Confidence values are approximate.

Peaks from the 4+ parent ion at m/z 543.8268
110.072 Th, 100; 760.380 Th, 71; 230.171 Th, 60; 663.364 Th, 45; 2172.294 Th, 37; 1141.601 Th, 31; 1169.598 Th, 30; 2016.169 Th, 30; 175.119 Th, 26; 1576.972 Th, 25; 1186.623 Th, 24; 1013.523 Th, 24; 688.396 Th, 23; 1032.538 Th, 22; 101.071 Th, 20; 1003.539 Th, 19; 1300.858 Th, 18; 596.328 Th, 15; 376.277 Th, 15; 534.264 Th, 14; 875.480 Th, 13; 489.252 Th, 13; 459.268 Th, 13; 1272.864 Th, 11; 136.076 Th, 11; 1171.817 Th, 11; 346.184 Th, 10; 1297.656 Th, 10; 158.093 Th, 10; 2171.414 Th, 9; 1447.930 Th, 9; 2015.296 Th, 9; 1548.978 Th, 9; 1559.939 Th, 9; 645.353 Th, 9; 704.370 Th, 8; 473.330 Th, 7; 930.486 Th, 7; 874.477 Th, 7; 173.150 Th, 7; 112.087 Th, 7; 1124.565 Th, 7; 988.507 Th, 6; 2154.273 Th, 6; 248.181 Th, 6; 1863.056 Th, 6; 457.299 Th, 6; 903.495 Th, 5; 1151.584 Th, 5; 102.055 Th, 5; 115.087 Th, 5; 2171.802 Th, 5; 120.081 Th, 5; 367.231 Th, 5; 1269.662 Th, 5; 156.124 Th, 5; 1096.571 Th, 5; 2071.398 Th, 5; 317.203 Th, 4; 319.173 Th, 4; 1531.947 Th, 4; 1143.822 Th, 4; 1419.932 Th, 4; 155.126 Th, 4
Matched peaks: 110.07 immonium H; 230.17 cleaved tag; 2172.29 p; 175.12 y1; 1576.97 b7; 101.07 immonium Q; 1300.86 b5; 596.33 y5; 459.27 y4; 1272.86 a5; 1171.82 b4; 346.18 y3; 158.09 y1-NH3; 1447.93 b6; 1548.98 a7; 1559.94 b7-NH3; 112.09 immonium R-NH3; 102.06 immonium E; 120.08 immonium F; 1143.82 a4; 1419.93 a6
Peptide call: (tmt)-K(tmt)K(tmt)VQEFEHINGR [99%]
Modifications: a TMT 6/10/11-plex tag on the N-terminus, a TMT 6/10/11-plex tag on K1 and a TMT 6/10/11-plex tag on K2 | Elemental formula: C89[13C]12H165N24[15N]3O25 | Calculated mass: 2171.2784 Da | Precursor mass error: -0.1 ppm | Bond coverage: 7 of 11 | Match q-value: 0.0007 | Source protein: Chromodomain-helicase-DNA-binding protein 3 (CHD3, Q12873) | Location: 1500-1511 | Species: Homo sapiens | Order not fixed by the main ion series: K1-Q4, N10-G11

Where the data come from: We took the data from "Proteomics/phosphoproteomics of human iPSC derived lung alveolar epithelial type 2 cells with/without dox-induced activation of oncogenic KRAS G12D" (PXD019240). The analysed material came from Homo sapiens. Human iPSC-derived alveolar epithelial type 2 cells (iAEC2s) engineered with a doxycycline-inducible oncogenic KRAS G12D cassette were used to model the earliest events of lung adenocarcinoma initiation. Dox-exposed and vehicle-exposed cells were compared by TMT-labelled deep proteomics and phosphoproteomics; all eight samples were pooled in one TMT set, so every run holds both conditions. Sample conditions: strain: iPSC line with NKX2-1 GFP and SFTPC tdTomato reporters; material: iPSC-derived alveolar epithelial type 2 cells; genotype: doxycycline-inducible KRAS G12D in AAVS1; extract: whole proteome; tmt mix: doxycycline vs vehicle. Protease for the digest: trypsin. The mass spectrometer was Q Exactive HF-X. Fragment m/z values are singly charged equivalents where a charge could be assigned, and as recorded otherwise.